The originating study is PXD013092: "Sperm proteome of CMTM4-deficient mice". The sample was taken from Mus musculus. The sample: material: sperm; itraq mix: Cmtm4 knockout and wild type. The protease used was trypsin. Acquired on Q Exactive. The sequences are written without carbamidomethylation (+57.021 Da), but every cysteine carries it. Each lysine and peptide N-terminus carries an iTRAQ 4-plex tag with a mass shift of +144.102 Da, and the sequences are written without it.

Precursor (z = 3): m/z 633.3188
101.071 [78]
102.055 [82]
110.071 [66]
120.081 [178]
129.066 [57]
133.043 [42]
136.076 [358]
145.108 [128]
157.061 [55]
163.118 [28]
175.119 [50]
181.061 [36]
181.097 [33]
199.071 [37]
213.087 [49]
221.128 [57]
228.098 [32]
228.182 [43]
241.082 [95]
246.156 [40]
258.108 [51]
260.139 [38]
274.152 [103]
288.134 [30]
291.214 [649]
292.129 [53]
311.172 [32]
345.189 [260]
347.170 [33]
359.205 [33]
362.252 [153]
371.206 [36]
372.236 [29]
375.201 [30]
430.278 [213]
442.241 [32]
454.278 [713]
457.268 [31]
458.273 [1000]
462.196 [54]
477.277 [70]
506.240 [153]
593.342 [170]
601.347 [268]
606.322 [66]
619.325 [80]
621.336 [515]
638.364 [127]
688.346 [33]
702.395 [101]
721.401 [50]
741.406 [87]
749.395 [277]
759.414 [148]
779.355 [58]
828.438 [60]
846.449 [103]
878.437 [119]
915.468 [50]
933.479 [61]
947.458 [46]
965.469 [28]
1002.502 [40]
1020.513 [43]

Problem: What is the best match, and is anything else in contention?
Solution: EALYQESSSGTFYK [0.99]

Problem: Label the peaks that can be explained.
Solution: 101.071 (Imm-Q), 102.055 (Imm-E), 120.081 (Imm-F), 136.076 (Imm-Y), 145.108 (tag ion), 246.156 (a1), 258.108 (internal QE), 274.152 (b1), 291.214 (y1), 292.129 (internal YQ), 345.189 (b2), 371.206 (y5-H2O++), 430.278 (a3), 454.278 (y2), 458.273 (b3), 593.342 (a4), 601.347 (y3), 621.336 (b4), 702.395 (y4), 721.401 (a5), 741.406 (y5-H2O), 749.395 (b5), 759.414 (y5), 828.438 (y6-H2O), 846.449 (y6), 878.437 (b6), 915.468 (y7-H2O), 933.479 (y7), 947.458 (b7-H2O), 965.469 (b7), 1002.502 (y8-H2O), 1020.513 (y8)

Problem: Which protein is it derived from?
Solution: Transmembrane epididymal protein 1A (Teddm1a, Q810U2), residues 266 to 279 (other genes whose proteins hold it: 1).

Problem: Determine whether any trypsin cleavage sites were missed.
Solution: Count: 0.